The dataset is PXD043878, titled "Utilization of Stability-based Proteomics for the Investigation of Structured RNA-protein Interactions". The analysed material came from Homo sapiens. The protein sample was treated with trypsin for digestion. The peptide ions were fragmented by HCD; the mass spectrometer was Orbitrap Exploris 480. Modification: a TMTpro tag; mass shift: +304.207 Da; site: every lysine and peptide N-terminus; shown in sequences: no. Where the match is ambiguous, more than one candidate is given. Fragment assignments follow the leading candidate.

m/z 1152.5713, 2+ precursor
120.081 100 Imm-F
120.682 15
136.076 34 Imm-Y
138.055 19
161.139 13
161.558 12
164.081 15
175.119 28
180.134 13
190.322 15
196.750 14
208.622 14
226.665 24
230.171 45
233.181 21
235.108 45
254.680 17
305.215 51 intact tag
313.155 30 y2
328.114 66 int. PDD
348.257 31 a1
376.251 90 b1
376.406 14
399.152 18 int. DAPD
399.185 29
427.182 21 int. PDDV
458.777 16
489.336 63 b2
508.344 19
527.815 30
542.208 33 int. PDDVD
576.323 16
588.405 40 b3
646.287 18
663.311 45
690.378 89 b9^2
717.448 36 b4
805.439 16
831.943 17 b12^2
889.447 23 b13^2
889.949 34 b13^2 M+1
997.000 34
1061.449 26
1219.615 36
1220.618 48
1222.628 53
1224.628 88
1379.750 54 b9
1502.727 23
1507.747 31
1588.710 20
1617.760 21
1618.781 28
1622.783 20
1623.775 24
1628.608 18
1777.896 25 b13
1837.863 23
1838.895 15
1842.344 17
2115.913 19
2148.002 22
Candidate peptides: {"AIVEYRDLDAPDDVDFF": "confident"}
PTMs: only the fixed ones
Mass error: -0.1 ppm
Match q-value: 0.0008
Source protein: Serrate RNA effector molecule homolog (SRRT, Q9BXP5)
Measured neutral mass: 2303.128 Da